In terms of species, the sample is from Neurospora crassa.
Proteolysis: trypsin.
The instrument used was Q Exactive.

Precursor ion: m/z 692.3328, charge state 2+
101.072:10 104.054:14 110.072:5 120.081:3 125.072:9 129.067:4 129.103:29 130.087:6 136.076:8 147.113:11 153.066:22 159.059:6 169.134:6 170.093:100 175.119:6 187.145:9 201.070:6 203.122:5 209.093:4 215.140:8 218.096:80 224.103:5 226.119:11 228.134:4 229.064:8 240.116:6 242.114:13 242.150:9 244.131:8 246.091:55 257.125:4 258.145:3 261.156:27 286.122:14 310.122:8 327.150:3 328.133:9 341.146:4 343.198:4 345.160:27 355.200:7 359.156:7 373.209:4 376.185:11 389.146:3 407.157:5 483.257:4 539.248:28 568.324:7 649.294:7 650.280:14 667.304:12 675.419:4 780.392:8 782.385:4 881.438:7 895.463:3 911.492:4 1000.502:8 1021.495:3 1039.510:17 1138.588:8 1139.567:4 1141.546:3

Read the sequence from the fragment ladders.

Taking the precursor at m/z 692.3328 with its charge of 2+, we get a neutral mass of 1382.651 Da.

We read the y series from the C-terminus, starting from water plus a proton (19.018):
y1 147.113: +128.095 = K
y2 261.156: +114.043 = N
y3 376.185: +115.029 = D
y4 539.248: +163.063 = Y
y5 667.304: +128.056 = Q
y6 780.392: +113.088 = L/I
y7 881.438: +101.046 = T
y9 1039.510: +158.072 = a gap, perhaps A + S, or G + T
y10 1138.588: +99.078 = V
Intact peptide (MH+) less the final y ion: 245.07 = a gap, perhaps M + N

In the b series, reading runs from the N-terminus and begins at a proton (1.007):
b2 246.091: +245.084 = a gap, perhaps M + N
b3 345.160: +99.069 = V

Result: [gap 245.084]V[gap 158.072]TLQYDNK, incomplete where a mass is shown. L is written for L/I.

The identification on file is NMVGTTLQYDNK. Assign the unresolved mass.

245.084 = NM (calculated 245.083)
158.072 = GT (calculated 158.069)
Peptide mass: 1382.650 Da (calculated).

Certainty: confident
Interpreted peaks:
  101.072 imm(Q)
  104.054 imm(M)
  129.103 y(1)-H2O
  130.087 y(1)-NH3
  136.076 imm(Y)
  147.113 y(1)
  187.145 int TL-CO
  215.140 int TL
  218.096 a(2)
  229.064 b(2)-NH3
  242.150 int LQ
  244.131 y(2)-NH3
  246.091 b(2)
  258.145 int VGT
  261.156 y(2)
  327.150 b(3)-H2O
  328.133 b(3)-NH3
  343.198 int TLQ
  345.160 b(3)
  359.156 y(3)-NH3
  373.209 int GTTL
  376.185 y(3)
  407.157 int QYD
  539.248 y(4)
  649.294 y(5)-H2O
  650.280 y(5)-NH3
  667.304 y(5)
  780.392 y(6)
  881.438 y(7)
  1021.495 y(9)-H2O
  1039.510 y(9)
  1138.588 y(10)